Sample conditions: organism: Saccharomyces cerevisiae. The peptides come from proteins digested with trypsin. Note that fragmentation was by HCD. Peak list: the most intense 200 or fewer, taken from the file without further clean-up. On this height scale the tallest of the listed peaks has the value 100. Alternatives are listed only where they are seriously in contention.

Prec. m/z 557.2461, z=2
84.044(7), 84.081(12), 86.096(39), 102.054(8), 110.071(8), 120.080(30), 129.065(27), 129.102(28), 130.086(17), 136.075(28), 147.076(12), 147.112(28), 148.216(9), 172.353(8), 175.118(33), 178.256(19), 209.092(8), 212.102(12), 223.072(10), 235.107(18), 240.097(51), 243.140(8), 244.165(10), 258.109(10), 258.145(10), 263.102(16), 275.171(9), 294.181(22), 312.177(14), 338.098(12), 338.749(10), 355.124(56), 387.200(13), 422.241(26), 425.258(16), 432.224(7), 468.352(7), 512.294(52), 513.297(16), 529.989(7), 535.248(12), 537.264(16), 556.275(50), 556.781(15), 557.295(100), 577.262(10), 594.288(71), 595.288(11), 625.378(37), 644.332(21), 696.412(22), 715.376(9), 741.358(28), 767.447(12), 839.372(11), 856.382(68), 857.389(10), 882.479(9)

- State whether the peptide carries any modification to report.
  Yes, the peptide bears deamidation on N6.

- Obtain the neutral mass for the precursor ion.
  The calculation (m/z − 1.00728) × 2 returns 1112.478 Da.

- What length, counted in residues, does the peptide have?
  9 residues in total.

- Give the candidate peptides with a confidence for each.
  EQDFGN(+0.98)FQK
ID confidence: 98%

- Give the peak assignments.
  84.044 (Imm-E-H2O), 84.081 (Imm-K-NH3), 102.054 (a1), 120.080 (Imm-F), 129.102 (y1-H2O), 130.086 (y1-NH3), 147.112 (y1), 235.107 (int DF-CO), 240.097 (b2-H2O), 258.109 (b2), 258.145 (y2-NH3), 263.102 (int DF), 275.171 (y2), 355.124 (b3-H2O), 422.241 (y3), 537.264 (y4), 577.262 (y5-NH3), 594.288 (y5), 595.288 (y5 isotope), 741.358 (y6), 856.382 (y7), 857.389 (y7 isotope)

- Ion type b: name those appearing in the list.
  b2.

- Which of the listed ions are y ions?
  y1, y2, y3, y4, y5, y6 and y7.

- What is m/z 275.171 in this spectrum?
  At m/z 275.171 the ion is y2, which denotes the last 2 residues (QK), charge 1+.